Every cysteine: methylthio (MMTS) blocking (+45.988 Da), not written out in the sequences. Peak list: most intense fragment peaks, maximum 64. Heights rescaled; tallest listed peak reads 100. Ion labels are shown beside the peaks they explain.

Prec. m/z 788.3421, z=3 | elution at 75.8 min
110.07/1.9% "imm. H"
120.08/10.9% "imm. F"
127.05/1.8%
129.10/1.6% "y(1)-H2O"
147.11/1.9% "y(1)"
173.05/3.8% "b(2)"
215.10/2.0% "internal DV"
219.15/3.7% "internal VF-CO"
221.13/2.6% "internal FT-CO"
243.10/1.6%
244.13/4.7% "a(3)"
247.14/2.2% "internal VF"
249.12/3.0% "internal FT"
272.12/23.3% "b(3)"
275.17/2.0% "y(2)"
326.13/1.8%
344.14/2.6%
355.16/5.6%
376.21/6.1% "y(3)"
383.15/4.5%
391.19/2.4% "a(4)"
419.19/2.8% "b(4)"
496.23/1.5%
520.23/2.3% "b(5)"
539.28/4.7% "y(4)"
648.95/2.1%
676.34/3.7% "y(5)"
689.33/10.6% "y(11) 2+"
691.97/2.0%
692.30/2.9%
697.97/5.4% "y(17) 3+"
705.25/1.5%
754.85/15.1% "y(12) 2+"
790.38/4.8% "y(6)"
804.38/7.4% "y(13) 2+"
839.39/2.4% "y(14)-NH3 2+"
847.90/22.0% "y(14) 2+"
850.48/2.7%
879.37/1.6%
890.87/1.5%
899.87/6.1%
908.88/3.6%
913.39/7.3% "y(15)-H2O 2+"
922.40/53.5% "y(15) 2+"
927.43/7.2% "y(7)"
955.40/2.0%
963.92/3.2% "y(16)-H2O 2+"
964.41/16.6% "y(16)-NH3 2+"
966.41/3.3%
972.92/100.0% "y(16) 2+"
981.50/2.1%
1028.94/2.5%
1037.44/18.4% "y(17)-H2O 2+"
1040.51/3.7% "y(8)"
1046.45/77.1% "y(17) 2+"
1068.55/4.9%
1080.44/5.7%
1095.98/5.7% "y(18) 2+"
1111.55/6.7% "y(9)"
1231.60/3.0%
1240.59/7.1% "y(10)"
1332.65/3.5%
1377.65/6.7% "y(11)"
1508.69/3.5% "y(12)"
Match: GDVFTCSVMHEALHNHYTQK - 0.99
Modifications: only the fixed ones; Elemental formula: C101H151N29O31S3; Theoretical neutral mass: 2362.0293 Da; Explained intensity: 87%; Stretches of unproven order: G1-D2

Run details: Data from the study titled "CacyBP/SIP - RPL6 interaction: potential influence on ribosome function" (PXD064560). The sample comes from Mus musculus. Recorded for this sample: strain: NB2a neuroblastoma cell line; material: cell lysate. Peptides were produced with trypsin as the protease.